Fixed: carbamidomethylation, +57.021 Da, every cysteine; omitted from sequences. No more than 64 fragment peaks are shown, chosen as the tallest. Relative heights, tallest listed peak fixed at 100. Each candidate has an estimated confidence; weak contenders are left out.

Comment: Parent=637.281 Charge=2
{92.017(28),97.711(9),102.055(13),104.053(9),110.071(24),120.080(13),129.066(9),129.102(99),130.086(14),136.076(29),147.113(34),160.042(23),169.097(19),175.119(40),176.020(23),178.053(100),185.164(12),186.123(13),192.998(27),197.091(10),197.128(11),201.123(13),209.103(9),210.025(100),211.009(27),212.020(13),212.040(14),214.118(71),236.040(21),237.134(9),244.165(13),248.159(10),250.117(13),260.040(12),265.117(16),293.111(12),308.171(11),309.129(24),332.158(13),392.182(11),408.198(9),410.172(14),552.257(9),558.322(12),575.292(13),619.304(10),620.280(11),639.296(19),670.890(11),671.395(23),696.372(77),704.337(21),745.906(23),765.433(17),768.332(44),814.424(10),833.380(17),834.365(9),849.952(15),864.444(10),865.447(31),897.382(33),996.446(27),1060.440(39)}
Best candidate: VNYEESM(+15.99)MVR
Conf.: weak, 50%
Not ruled out: VNYEESMM(+15.99)VR, weak, 45%
Protein's organism: Mus musculus
Neutral mass: 1272.547 Da
Peak assignments for the leading candidate: 102.055 [imm. E], 104.053 [imm. M], 136.076 [imm. Y], 175.119 [y_1], 186.123 [a_2], 197.091 [b_2-NH3], 214.118 [b_2], 552.257 [y_4], 575.292 [y_5-CH4SO], 639.296 [y_5], 704.337 [y_6-CH4SO], 768.332 [y_6], 833.380 [y_7-CH4SO], 897.382 [y_7], 996.446 [y_8-CH4SO], 1060.440 [y_8]

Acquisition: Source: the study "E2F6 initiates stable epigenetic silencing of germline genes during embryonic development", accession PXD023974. The sample was taken from Mus musculus. Sample conditions: strain: E14TG2a embryonic stem cells; material: nuclear extract; genotype: control (no tagged E2F6); treatment: anti-HA immunoprecipitation. MS instrument: Q Exactive Plus.